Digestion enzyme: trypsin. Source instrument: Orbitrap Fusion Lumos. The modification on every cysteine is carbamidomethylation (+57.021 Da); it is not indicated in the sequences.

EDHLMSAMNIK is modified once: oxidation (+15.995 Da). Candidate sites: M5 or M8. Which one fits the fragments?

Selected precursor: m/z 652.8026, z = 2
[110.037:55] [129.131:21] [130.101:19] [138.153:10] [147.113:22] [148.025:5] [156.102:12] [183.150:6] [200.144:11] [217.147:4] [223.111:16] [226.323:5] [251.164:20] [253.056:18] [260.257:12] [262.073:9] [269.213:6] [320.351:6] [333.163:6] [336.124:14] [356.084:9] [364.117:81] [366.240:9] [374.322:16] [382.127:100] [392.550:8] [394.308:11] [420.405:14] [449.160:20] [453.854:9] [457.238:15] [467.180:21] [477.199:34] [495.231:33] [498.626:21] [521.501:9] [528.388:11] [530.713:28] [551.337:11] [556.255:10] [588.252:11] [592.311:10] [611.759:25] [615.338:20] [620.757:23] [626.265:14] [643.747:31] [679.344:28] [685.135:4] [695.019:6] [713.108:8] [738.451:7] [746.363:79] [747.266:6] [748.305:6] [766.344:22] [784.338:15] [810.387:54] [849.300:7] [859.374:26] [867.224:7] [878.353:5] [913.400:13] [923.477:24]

The peptide is EDHLMSAM[Oxidation]NIK; the site is M8. The assignment to M8 agrees with b5 at 626.265, y6 at 679.344 and b7 at 784.338, while the assignment to M5 does not.

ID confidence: near certain, 99%
Peak annotations: 382.127 b3; 364.117 b3-H2O; 810.387 y7; 477.199 b4-H2O; 495.231 b4; 679.344 y6; 923.477 y8; 766.344 b7-H2O; 147.113 y1; 784.338 b7; 626.265 b5; 592.311 y5